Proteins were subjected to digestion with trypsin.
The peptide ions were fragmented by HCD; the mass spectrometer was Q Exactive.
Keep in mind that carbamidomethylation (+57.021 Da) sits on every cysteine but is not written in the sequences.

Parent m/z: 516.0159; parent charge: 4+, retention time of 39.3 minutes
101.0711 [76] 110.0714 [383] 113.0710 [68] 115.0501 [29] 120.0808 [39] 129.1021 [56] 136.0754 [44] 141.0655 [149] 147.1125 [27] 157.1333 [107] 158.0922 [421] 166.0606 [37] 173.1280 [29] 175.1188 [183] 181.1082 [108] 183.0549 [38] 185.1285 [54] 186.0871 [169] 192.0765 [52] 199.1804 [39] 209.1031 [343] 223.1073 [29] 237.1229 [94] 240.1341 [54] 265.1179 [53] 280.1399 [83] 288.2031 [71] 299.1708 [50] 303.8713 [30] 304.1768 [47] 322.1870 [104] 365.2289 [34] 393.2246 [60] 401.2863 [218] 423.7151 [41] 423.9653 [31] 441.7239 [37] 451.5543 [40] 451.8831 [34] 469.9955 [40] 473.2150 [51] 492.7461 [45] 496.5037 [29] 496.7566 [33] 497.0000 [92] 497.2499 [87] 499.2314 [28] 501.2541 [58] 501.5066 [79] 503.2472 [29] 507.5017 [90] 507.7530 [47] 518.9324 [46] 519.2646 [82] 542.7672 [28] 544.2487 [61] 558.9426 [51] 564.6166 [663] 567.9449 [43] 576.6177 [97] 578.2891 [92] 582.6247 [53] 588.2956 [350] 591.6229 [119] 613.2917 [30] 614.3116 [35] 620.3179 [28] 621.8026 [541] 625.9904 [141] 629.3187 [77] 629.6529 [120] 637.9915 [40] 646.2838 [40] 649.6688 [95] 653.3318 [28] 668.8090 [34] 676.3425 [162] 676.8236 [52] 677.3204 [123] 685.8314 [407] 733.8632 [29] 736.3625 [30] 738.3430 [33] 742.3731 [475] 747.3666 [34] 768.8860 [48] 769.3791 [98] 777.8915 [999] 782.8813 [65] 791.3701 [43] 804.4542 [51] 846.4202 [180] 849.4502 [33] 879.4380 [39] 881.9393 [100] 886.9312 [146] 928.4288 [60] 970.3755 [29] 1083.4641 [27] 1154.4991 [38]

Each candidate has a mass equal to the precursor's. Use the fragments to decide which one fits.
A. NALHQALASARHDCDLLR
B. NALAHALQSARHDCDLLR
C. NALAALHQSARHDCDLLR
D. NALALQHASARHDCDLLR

B, i.e. NALAHALQSARHDCDLLR.

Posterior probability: 99%
Peak labels:
175.1188,y1
288.2031,y2
401.2863,y3
676.3425,y5
791.3701,y6
928.4288,y7
542.7672,y8(2+)
578.2891,y9(2+)
621.8026,y10(2+)
685.8314,y11(2+)
742.3731,y12(2+)
777.8915,y13(2+)
518.9324,y13(3+)
846.4202,y14(2+)
564.6166,y14(3+)
881.9393,y15(2+)
588.2956,y15(3+)
625.9904,y16(3+)
649.6688,y17(3+)
186.0871,b2
299.1708,b3
629.6529,b17(3+)
613.2917,y10-NH3(2+)
676.8236,y11-H2O(2+)
677.3204,y11-NH3(2+)
733.8632,y12-NH3(2+)
768.8860,y13-H2O(2+)
769.3791,y13-NH3(2+)
158.0922,a2
157.1333,internal-AL-CO
181.1082,internal-AH-CO
185.1285,internal-AL
209.1031,internal-AH
280.1399,internal-AHA
322.1870,internal-LAH
393.2246,internal-ALAH
101.0711,Q immonium
110.0714,H immonium
519.2646,y13(3+) 13C